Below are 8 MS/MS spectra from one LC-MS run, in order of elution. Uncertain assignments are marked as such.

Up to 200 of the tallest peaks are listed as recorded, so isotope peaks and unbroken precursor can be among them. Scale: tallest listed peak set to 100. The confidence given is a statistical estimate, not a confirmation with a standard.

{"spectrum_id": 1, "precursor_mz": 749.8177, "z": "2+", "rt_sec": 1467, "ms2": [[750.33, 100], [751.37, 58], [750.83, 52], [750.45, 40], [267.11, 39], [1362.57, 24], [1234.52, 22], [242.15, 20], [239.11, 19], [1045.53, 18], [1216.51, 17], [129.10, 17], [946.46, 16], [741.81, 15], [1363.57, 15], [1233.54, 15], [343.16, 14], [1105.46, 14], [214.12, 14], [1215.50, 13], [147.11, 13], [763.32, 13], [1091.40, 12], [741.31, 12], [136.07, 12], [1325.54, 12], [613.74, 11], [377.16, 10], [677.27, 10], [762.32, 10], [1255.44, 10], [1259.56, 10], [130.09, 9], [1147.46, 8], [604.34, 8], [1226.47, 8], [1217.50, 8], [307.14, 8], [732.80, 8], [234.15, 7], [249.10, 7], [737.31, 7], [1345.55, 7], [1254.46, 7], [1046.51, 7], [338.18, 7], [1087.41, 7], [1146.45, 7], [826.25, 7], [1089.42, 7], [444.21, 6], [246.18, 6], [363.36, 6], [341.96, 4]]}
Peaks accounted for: none
Best match: no reliable match
Observed mass: 1497.621 Da

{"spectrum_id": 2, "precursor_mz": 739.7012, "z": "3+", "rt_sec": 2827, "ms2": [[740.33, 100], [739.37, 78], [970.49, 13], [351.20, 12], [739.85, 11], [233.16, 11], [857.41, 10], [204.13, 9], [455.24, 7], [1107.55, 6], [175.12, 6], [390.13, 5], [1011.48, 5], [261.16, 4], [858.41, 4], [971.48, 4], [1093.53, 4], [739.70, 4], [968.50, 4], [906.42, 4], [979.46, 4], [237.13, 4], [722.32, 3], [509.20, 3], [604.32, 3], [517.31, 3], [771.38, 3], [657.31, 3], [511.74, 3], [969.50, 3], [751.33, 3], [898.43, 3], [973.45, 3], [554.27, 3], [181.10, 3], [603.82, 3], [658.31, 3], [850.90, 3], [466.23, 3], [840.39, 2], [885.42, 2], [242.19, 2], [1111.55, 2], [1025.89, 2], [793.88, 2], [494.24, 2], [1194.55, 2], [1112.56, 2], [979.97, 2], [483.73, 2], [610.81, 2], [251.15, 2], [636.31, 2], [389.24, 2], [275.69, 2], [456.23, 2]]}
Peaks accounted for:
m/z 455.24: y4
m/z 857.41: y8
m/z 970.49: y9
m/z 1107.55: y10
m/z 554.27: y10 2+
m/z 603.82: y11 2+
m/z 850.90: y15 2+
m/z 261.16: b2
m/z 517.31: b4
m/z 1011.48: b8
m/z 840.39: y8-NH3
m/z 906.42: y16-NH3 2+
m/z 1093.53: b9-NH3
m/z 233.16: a2
m/z 739.70: precursor 3+
m/z 237.13: VH internal
m/z 242.19: LK internal
m/z 251.15: HL internal
m/z 456.23: y4 M+1
m/z 858.41: y8 M+1
Best match: FLKQDTYDVHLSLSDHGNK (90%)
Calculated mass: 2216.0862 Da; Error: -2.0 ppm; Observed mass: 2216.082 Da

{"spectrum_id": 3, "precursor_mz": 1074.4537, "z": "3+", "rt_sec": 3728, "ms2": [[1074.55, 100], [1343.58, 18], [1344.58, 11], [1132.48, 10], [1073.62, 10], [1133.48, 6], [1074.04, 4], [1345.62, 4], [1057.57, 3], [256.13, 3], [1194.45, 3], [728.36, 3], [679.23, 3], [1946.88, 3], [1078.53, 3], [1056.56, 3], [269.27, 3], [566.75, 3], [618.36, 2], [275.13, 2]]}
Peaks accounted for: none
Best match: no peptide assigned
Observed mass: 3220.339 Da

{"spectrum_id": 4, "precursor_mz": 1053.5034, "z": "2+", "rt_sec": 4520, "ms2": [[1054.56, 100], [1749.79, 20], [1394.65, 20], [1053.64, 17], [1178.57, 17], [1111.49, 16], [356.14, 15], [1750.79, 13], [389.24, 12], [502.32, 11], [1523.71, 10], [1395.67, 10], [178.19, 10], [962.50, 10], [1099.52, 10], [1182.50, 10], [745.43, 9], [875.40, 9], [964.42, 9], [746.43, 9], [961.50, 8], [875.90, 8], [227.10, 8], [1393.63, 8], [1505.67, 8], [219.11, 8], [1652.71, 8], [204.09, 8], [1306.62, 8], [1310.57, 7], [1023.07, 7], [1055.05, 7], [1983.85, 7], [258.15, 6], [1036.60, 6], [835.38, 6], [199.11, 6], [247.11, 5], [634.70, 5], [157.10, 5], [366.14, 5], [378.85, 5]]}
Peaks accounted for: none
Best match: unidentified
Observed mass: 2104.992 Da

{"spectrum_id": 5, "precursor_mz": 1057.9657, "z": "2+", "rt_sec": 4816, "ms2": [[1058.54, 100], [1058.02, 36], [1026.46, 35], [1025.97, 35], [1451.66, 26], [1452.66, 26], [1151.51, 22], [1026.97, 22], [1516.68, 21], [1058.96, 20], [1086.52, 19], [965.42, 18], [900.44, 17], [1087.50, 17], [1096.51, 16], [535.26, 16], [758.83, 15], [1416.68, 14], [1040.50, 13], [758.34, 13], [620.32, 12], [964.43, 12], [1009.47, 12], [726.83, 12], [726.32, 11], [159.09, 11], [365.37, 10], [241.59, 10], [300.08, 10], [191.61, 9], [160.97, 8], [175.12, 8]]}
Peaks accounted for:
m/z 175.12: y1
m/z 964.43: y7
m/z 965.42: b8
m/z 1151.51: b9
m/z 1516.68: b12
m/z 758.83: b12 2+
m/z 535.26: y4-CH4SO
m/z 1451.66: y11-CH4SO
m/z 1025.97: precursor-CH4SO 2+
m/z 159.09: immonium W
m/z 1026.46: precursor-CH4SO 2+ M+1
m/z 1026.97: precursor-CH4SO 2+ M+2
m/z 1452.66: y11-CH4SO M+1
Best match: LNWGEPMHWHLDM(+15.99)YNR (90%)
Calculated mass: 2113.9251 Da; Error: -3.9 ppm; Observed mass: 2113.917 Da

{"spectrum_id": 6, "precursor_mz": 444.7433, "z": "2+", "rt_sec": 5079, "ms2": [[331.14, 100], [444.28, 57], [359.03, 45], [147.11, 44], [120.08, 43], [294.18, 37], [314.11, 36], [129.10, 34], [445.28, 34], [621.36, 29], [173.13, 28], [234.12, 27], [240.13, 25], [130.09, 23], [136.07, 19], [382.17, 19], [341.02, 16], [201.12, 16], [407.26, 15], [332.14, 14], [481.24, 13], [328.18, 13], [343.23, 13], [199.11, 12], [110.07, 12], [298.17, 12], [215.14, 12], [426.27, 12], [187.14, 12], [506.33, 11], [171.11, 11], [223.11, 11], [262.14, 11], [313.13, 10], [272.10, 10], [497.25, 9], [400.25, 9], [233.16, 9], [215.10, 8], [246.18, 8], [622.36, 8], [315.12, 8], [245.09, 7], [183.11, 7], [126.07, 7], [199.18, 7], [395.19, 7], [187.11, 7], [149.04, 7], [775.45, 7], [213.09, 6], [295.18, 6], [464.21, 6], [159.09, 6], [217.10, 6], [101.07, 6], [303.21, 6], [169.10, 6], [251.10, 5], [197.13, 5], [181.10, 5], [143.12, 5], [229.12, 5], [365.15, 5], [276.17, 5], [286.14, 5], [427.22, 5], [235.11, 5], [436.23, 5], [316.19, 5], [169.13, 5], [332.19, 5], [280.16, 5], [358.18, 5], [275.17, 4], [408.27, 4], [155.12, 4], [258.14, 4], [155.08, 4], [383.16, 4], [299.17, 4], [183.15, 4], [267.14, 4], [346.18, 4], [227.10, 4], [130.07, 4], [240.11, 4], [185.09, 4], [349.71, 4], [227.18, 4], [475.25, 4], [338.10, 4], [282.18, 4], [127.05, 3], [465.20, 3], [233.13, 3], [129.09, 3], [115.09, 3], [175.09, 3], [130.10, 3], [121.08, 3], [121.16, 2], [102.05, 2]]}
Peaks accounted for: none
Best match: no reliable match
Observed mass: 887.472 Da

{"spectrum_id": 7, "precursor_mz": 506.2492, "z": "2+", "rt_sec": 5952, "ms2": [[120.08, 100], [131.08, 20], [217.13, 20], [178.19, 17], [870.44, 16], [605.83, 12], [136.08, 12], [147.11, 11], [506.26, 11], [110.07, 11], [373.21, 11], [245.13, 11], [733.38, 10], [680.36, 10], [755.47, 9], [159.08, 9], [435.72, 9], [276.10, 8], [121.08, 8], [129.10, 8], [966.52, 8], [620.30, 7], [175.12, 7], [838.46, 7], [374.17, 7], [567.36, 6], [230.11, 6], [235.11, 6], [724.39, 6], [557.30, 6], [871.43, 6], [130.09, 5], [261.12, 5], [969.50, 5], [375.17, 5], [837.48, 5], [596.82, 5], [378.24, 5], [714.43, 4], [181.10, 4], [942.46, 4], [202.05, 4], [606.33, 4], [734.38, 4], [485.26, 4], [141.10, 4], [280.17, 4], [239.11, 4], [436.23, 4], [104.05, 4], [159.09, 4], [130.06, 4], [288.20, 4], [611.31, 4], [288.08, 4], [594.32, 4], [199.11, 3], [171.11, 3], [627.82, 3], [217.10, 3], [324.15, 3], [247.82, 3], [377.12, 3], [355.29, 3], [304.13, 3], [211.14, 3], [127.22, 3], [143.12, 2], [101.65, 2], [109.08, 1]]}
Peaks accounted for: none
Best match: no reliable match
Observed mass: 1010.484 Da

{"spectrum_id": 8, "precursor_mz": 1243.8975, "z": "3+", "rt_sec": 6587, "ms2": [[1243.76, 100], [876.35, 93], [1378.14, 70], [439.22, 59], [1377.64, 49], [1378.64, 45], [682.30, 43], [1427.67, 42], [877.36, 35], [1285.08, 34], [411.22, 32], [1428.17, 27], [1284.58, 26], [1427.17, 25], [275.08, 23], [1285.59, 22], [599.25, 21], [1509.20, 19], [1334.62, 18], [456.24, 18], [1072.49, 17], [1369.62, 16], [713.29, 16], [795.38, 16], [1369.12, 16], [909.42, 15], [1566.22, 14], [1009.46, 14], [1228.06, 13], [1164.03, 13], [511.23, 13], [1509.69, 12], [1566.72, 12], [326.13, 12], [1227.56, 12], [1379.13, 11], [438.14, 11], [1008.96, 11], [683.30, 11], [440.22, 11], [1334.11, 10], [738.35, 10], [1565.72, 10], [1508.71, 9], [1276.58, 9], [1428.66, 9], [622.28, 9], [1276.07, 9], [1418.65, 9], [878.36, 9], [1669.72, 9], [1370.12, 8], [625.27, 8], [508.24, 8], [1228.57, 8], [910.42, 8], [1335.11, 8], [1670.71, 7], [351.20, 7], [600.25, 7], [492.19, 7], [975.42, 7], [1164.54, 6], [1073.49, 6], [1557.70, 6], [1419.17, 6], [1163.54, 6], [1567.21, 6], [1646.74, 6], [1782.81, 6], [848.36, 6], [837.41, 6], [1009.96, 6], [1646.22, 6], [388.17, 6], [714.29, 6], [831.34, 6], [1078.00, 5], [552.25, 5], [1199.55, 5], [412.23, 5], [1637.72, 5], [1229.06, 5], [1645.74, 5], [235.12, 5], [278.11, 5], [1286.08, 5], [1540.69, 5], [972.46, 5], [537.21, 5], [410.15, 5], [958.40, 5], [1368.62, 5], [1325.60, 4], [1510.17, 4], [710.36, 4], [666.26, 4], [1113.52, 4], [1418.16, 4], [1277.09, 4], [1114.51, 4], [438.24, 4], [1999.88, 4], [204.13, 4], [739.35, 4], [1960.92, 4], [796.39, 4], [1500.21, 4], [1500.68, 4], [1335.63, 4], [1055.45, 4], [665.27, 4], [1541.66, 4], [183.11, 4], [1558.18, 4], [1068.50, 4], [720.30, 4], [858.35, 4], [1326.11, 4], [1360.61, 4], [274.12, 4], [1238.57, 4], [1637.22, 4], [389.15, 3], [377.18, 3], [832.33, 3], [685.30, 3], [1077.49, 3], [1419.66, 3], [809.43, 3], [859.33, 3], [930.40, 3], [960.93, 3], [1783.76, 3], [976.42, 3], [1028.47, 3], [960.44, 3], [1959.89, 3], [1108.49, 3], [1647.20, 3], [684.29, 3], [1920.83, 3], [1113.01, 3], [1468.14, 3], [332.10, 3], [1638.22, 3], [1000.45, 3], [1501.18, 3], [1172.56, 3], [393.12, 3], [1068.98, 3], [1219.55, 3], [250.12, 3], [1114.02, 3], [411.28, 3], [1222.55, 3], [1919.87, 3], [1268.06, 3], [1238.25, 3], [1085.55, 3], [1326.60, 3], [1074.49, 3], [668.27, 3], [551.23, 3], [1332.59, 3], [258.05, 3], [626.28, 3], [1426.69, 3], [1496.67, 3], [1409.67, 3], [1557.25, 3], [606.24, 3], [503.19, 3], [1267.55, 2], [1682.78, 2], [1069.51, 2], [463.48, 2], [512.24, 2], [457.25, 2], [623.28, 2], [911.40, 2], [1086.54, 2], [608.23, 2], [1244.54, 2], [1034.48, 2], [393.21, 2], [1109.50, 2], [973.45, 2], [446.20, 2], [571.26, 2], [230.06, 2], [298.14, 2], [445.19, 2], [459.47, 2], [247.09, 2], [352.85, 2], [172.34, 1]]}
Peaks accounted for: none
Best match: no peptide assigned
Observed mass: 3728.671 Da

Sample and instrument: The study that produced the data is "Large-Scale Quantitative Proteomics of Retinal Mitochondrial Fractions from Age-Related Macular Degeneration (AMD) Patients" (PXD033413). Source organism: Homo sapiens. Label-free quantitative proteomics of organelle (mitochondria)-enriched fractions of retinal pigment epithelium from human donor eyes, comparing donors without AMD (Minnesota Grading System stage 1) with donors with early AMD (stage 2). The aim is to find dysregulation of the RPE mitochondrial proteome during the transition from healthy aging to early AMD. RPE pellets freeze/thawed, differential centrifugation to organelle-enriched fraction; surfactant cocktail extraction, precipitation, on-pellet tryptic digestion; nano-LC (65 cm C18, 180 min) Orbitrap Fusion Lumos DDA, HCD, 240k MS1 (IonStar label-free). Experimental condition: material: retinal pigment epithelium, organelle-enriched fraction; clinical group: early AMD (Minnesota Grading System stage 2). Digestion enzyme: trypsin. The instrument used was Orbitrap Fusion Lumos.